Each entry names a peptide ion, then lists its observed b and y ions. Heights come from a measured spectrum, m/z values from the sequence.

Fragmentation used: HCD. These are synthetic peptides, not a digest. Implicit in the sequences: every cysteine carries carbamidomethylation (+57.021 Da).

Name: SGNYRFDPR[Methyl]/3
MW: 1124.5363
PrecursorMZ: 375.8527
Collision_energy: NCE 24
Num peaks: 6
145.061 80 b2
189.135 40 y1
286.187 999 y2
434.227 40 y6^2
491.249 50 y7^2
519.759 80 y8^2

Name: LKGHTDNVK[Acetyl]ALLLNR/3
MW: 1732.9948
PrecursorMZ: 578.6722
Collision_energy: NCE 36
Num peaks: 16
175.119 160 y1
242.186 30 b2
289.162 80 y2
383.696 30 b7^2
402.246 270 y3
433.230 20 b8^2
436.267 40 b4
515.330 440 y4
518.283 70 b9^2
553.801 30 b10^2
628.414 490 y5
652.341 30 b6
699.451 999 y6
766.384 110 b7
865.453 190 b8
869.557 320 y7

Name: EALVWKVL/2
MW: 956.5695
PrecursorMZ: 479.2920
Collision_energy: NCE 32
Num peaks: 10
132.102 679 y1
201.087 789 b2
231.170 110 y2
314.171 270 b3
359.265 819 y3
413.239 80 b4
545.345 999 y4
644.413 250 y5
757.497 80 y6
826.482 100 b7

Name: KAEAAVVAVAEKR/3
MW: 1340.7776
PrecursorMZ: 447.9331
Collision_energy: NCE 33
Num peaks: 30
152.111 10 y2^2
175.119 320 y1
200.139 40 b2
252.150 160 y4^2
285.666 20 b6^2
301.685 240 y5^2
303.214 519 y2
329.182 60 b3
335.200 60 b7^2
337.203 170 y6^2
370.719 30 b8^2
386.737 90 y7^2
400.219 80 b4
432.257 240 y3
436.272 30 y8^2
471.256 410 b5
471.790 30 y9^2
503.294 999 y4
507.309 30 y10^2
570.325 889 b6
571.830 30 y11^2
602.362 649 y5
607.349 40 y12^2
669.393 310 b7
673.399 869 y6
740.430 180 b8
772.468 260 y7
871.536 40 y8
942.573 20 y9
1013.610 10 y10

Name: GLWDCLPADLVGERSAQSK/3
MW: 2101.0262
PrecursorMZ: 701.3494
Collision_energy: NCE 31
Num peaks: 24
147.113 20 y1
171.113 40 b2
234.145 50 y2
357.192 30 b3
431.723 20 y8^2
472.219 30 b4
520.273 20 y5
537.799 50 y10^2
595.312 20 y11^2
630.831 30 y12^2
632.250 20 b5
676.374 20 y6
679.357 999 y13^2
735.899 200 y14^2
745.334 20 b6
815.914 230 y15^2
862.438 120 y8
873.428 310 y16^2
961.506 70 y9
966.468 80 y17^2
1074.590 40 y10
1189.617 30 y11
1260.654 20 y12
1357.707 100 y13